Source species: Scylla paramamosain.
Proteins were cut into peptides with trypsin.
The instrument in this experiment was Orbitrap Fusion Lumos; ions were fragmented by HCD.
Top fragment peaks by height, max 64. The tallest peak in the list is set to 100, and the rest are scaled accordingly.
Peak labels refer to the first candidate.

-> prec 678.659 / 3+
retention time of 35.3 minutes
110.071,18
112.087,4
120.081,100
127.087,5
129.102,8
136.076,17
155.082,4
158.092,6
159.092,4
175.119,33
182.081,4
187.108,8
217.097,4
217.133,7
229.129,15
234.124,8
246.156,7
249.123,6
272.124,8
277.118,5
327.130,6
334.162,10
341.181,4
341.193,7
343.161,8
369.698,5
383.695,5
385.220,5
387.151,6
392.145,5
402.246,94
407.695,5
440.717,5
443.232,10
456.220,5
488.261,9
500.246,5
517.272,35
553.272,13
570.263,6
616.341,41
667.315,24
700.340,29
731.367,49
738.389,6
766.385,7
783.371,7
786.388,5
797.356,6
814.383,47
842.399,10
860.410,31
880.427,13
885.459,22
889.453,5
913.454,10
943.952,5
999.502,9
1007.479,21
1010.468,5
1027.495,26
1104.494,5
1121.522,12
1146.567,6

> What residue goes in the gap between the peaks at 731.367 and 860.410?
It works out to 129.043, which fits glutamate (E) (residue mass 129.043).

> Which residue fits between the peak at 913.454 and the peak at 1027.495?
Subtraction gives 114.041, which matches the residue mass of asparagine (N) (114.043).

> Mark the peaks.
y1+	175.119
y2+	246.156
y4+	402.246
y5+	517.272
y6+	616.341
y7+	731.367
y8+	860.410
y9+	1007.479
y10+	1121.522
y17++	943.952
b4+	488.261
b6+	700.340
b7+	814.383
b7++	407.695
b8+	913.454
b9+	1027.495
y1-NH3+	158.092
y2-NH3+	229.129
y4-NH3+	385.220
y5-NH3+	500.246
y8-H2O+	842.399
y10-NH3+	1104.494
b7-NH3+	797.356
b9-NH3+	1010.468
a2+	217.133
a7+	786.388
a8+	885.459
a9+	999.502
FE-CO internal	249.123
VDG internal	272.124
FE internal	277.118
PDN internal	327.130
PSR internal	341.193
DGVA internal	343.161
DVDG internal	387.151
FED internal	392.145
SRPD internal	456.220
PSRPD internal	553.272
PSRPDN internal	667.315
imm R-NH3	112.087
imm F	120.081

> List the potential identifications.
FPSRPDNVNFEDVDGVAR
Confidence in the match: very high, 99%
Alternatives: none